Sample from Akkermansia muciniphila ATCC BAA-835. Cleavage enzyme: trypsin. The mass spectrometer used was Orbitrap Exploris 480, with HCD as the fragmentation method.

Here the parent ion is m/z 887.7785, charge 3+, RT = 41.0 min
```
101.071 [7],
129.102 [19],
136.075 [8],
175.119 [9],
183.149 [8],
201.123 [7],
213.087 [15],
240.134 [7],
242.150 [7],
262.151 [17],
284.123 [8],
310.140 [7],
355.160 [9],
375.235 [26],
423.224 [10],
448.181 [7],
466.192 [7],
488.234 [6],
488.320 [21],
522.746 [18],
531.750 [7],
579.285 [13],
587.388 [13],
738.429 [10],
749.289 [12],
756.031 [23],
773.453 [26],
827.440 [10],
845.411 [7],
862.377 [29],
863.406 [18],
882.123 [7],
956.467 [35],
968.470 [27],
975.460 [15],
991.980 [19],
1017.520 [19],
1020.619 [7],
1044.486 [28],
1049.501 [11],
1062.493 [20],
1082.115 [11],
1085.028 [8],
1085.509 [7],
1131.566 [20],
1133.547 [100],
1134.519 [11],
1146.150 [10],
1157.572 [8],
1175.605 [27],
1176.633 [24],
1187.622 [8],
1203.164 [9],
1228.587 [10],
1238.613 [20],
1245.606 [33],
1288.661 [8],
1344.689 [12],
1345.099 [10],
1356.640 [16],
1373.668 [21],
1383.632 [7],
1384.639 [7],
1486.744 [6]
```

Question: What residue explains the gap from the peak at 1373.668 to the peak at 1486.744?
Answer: The match is leucine or isoleucine (L/I): gap 113.076, residue mass 113.084.

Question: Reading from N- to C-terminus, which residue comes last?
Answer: Arginine, symbol R.

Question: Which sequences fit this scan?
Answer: SSSKDEDILSLLQNNEDGEVILSR, 0.99

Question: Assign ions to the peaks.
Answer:
101.071: immonium Q
175.119: y1+
201.123: internal LS
242.150: internal LQ
262.151: y2+
375.235: y3+
488.234: b9++
488.320: y4+
522.746: b10-H2O++
531.750: b10++
579.285: b11-H2O++
587.388: y5+
749.289: b7+
773.453: y7+
862.377: b8+
975.460: b9+
1017.520: y9+
1044.486: b10-H2O+
1062.493: b10+
1131.566: y10+
1157.572: b11-H2O+
1228.587: y11-NH3+
1245.606: y11+
1288.661: b12+
1356.640: y12-NH3+
1373.668: y12+
1486.744: y13+

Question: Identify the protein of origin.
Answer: Uncharacterized protein (Amuc_1149, B2UR90), residues 92 to 115.

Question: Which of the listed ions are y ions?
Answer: y1, y2, y3, y4, y5, y7, y9, y10, y11, y12 and y13.